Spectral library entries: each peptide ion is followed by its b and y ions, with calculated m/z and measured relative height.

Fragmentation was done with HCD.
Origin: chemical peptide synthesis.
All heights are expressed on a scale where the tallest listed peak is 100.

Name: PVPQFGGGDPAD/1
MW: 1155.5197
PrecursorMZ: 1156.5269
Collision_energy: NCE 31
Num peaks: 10
197.128 62 b(2)
302.135 56 y(3)
422.240 35 b(4)
569.308 39 b(5)
626.330 25 b(6)
683.351 18 b(7)
735.294 34 y(8)
855.400 100 b(9)
960.406 80 y(10)
1023.489 16 b(11)

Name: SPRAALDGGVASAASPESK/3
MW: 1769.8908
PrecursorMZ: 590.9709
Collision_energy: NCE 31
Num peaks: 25
185.092 1 b(2)
234.145 12 y(2)
341.193 1 b(3)
345.177 2 y(7)^2
356.193 1 b(7)^2
384.704 4 b(8)^2
388.693 2 y(8)^2
413.214 13 b(9)^2
424.211 2 y(9)^2
460.240 39 y(4)
462.749 13 b(10)^2
483.267 3 b(5)
498.267 4 b(11)^2
541.783 3 b(12)^2
547.272 23 y(5)
596.352 4 b(6)
618.309 40 y(6)
689.346 28 y(7)
711.378 11 b(7)
768.400 5 b(8)
776.378 52 y(8)
825.421 100 b(9)
847.416 39 y(9)
924.490 29 b(10)
995.527 6 b(11)

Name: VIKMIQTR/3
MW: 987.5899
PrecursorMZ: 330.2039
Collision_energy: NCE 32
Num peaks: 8
175.119 59 y(1)
213.160 3 b(2)
276.167 16 y(2)
388.726 7 y(6)^2
404.225 21 y(3)
517.309 43 y(4)
648.350 100 y(5)
776.445 14 y(6)

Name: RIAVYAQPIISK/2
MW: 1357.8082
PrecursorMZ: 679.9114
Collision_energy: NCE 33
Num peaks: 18
147.113 11 y(1)
234.145 40 y(2)
337.703 19 b(6)^2
347.229 21 y(3)
401.732 15 b(7)^2
440.298 7 b(4)
450.259 17 b(8)^2
506.801 4 b(9)^2
557.366 17 y(5)
603.361 14 b(5)
674.398 15 b(6)
756.461 1 y(7)
802.457 100 b(7)
899.510 2 b(8)
919.525 1 y(8)
1012.594 34 b(9)
1125.678 19 b(10)
1212.710 6 b(11)

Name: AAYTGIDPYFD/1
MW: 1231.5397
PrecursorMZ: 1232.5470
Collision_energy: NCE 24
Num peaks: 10
306.145 6 b(3)
407.193 12 b(4)
464.214 12 b(5)
541.229 100 y(4)
577.298 19 b(6)
656.256 44 y(5)
692.325 35 b(7)
826.362 9 y(7)
927.409 12 y(8)
952.441 12 b(9)

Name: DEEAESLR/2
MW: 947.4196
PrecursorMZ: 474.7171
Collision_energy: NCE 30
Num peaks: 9
175.119 15 y(1)
245.077 67 b(2)
288.203 8 y(2)
374.119 14 b(3)
375.235 35 y(3)
445.157 2 b(4)
504.278 39 y(4)
575.315 85 y(5)
704.357 100 y(6)